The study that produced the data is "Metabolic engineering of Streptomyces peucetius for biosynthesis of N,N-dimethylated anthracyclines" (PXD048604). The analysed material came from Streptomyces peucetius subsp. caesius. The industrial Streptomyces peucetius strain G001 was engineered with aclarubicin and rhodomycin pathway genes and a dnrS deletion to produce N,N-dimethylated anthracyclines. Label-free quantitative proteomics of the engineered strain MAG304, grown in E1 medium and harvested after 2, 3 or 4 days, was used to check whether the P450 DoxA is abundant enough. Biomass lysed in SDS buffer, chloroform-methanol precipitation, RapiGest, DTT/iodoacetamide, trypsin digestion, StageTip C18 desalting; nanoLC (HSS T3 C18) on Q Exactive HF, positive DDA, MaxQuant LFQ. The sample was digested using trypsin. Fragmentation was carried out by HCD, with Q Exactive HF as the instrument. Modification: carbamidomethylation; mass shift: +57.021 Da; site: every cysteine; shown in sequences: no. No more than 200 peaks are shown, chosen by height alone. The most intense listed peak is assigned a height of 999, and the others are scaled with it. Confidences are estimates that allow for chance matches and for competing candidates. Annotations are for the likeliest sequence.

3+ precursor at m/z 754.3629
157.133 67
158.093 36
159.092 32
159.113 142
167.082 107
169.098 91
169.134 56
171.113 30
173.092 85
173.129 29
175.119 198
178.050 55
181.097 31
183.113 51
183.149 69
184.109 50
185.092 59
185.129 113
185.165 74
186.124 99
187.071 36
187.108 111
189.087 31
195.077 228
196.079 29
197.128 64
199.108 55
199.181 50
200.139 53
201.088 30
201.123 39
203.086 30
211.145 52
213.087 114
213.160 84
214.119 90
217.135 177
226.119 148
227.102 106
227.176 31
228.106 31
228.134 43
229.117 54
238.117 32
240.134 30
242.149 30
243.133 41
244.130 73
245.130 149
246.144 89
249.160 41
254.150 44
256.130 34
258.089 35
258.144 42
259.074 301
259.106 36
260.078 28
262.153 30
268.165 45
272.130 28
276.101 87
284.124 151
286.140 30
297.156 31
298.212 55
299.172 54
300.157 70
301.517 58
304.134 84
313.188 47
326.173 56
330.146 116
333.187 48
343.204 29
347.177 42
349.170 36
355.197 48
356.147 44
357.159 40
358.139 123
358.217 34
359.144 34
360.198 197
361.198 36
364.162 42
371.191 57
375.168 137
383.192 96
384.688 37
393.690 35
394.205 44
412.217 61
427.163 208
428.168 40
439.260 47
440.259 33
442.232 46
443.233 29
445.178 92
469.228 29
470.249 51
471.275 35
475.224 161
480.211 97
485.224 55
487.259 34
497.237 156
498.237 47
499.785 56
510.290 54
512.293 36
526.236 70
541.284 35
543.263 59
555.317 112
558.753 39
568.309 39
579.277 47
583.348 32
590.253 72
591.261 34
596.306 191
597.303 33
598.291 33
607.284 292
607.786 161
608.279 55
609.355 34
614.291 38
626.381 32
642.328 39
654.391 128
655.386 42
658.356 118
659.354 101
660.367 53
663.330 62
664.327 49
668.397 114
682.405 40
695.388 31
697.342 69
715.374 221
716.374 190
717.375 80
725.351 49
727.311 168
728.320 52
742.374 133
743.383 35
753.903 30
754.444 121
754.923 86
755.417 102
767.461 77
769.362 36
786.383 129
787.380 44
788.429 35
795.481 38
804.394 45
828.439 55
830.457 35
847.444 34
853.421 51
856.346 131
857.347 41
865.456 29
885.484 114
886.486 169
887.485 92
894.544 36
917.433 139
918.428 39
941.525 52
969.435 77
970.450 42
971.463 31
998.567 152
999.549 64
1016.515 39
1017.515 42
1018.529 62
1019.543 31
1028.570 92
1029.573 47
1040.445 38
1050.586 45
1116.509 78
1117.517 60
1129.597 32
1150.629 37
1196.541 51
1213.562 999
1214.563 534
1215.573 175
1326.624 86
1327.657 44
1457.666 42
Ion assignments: 175.119 [y1 +R] | 360.198 [y3 +AN] | 475.224 [y4 +D] | 238.117 [y4^2] | 590.253 [y5 +D] | 727.311 [y6 +H] | 364.162 [y6^2] | 856.346 [y7 +E] | 969.435 [y8 +L] | 485.224 [y8^2] | 1116.509 [y9 +F] | 558.753 [y9^2] | 1213.562 [y10 +P] | 607.284 [y10^2] | 1326.624 [y11 +I] | 1457.666 [y12 +M] | 276.101 [b2 +QM[Oxidation]] | 375.168 [b3 +V] | 804.394 [b8] | 158.093 [y1-NH3] | 272.130 [y2-NH3] | 1196.541 [y10-NH3] | 258.089 [b2-H2O] | 259.074 [b2-NH3] | 357.159 [b3-H2O] | 358.139 [b3-NH3] | 445.178 [b4-NH3] | 543.263 [b5-H2O] | 568.309 [b6-CH4SO] | 614.291 [b6-H2O] | 786.383 [b8-H2O] | 917.433 [b9-H2O] | 347.177 [a3] | 226.119 [internal ATA-H2O] | 240.134 [internal SVA-H2O] | 244.130 [internal ATA] | 258.144 [internal SVA] | 304.134 [internal TAM] | 260.078 [b2-NH3 iso1] | 359.144 [b3-NH3 iso1] | 591.261 [y5 iso1] | 607.786 [y10^2 iso1] | 728.320 [y6 iso1] | 787.380 [b8-H2O iso1] | 857.347 [y7 iso1] | 918.428 [b9-H2O iso1] | 1117.517 [y9 iso1] | 1214.563 [y10 iso1] | 1215.573 [y10 iso2]
First choice: QM[Oxidation]VSVATAMIPFLEHDDANR (99%)
Modifications: oxidation on M2
Elemental formula: C96H153N27O32S2
Error: +2.3 ppm
Matched intensity: 37%
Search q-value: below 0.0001
Protein's organism: Streptomyces peucetius
Neutral mass: 2260.067 Da
Residues whose order the peaks leave open: Q1-M2, S4-A8, A18-N19